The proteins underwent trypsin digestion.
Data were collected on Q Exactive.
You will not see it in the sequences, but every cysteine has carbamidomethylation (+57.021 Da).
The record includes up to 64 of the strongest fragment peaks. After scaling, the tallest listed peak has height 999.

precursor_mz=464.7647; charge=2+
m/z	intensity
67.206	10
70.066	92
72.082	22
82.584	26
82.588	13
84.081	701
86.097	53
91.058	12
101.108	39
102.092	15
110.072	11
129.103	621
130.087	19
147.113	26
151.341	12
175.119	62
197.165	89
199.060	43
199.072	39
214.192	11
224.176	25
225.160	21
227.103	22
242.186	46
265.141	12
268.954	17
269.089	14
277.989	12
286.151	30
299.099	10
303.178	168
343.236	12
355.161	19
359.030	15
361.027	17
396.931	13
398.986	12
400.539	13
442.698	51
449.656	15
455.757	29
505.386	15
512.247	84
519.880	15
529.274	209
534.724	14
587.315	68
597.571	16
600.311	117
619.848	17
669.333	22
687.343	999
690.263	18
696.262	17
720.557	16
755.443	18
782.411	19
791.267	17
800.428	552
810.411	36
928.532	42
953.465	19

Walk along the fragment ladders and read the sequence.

The precursor's neutral mass is 927.515 Da, given m/z 464.7647 and charge 2+.

The y-ion series, read from the C-terminus, with a start of 19.018 (water plus a proton):
y1 175.119: +156.101 = R
y2 303.178: +128.059 = Q
y4 529.274: +226.096 = a gap (could be E + P, in either order)
y5 600.311: +71.037 = A
y6 687.343: +87.032 = S
y7 800.428: +113.085 = L/I
What remains between the final y ion and the whole peptide (MH+)? 128.09 = K

These singly charged ions give only part of the sequence: KLSA[226.096 Da]QR. L = Leu or Ile.

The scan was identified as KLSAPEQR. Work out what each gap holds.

The gap of 226.096 is PE, calculated 226.095.
Calculated mass 927.514 Da; observed 927.515 Da.

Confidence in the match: very high
Labelled peaks: [(175.12, "y1 +R"), (303.18, "y2 +Q"), (529.27, "y4 +PE"), (265.14, "y4(2+)"), (600.31, "y5 +A"), (687.34, "y6 +S"), (800.43, "y7 +L"), (242.19, "b2 +KL"), (286.15, "y2-17"), (512.25, "y4-17"), (669.33, "y6-18"), (782.41, "y7-18"), (224.18, "b2-18"), (225.16, "b2-17"), (101.11, "a1"), (214.19, "a2"), (455.76, "p-18(2+)"), (227.10, "int. PE"), (355.16, "int. PEQ"), (70.07, "immonium P"), (84.08, "immonium K-17"), (86.10, "immonium L/I")]